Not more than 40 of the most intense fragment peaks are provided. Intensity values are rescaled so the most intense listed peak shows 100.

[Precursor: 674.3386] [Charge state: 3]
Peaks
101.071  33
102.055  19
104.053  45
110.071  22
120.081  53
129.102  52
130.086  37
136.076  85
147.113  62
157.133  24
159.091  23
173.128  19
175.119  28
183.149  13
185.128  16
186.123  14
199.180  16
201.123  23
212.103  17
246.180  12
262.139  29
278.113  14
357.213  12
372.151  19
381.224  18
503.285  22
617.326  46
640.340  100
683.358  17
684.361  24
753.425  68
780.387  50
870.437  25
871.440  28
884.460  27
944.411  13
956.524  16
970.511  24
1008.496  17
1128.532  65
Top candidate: LASRPDIMEDLYNEQVK
Probability: 0.99
PTMs: none
Formula: C87H141N23O30S
Monoisotopic mass: 2019.9935 Da
Bond coverage: 11 of 16
Species: Neurospora crassa
Order not shown by the fragments: L1-A2, S3-D6, E14-Q15
Identified fragments: Imm-Q 101.07, Imm-E 102.06, Imm-M 104.05, y1-H2O 129.10, y1-NH3 130.09, Imm-Y 136.08, y1 147.11, a2 157.13, b2 185.13, y2 246.18, internal YN 278.11, y3-NH3 357.21, internal NEQ 372.15, y4 503.29, y5 617.33, b6 640.34, b7 753.43, y6 780.39, b8 884.46, y8 1008.50, b10 1128.53

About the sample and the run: Species: Neurospora crassa. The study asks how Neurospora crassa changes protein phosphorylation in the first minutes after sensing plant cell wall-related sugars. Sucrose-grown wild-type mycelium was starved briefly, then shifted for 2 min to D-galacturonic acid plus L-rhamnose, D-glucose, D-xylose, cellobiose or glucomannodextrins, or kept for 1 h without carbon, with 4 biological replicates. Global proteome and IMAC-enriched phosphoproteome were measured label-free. Conditions of this sample: strain: FGSC 2489; genotype: wild type; medium: Vogel's salts, pre-grown on 2% sucrose; treatment: glucomannodextrins; dose: 2 mM; time: 2 minute. The protease here was trypsin. Measured on Q Exactive.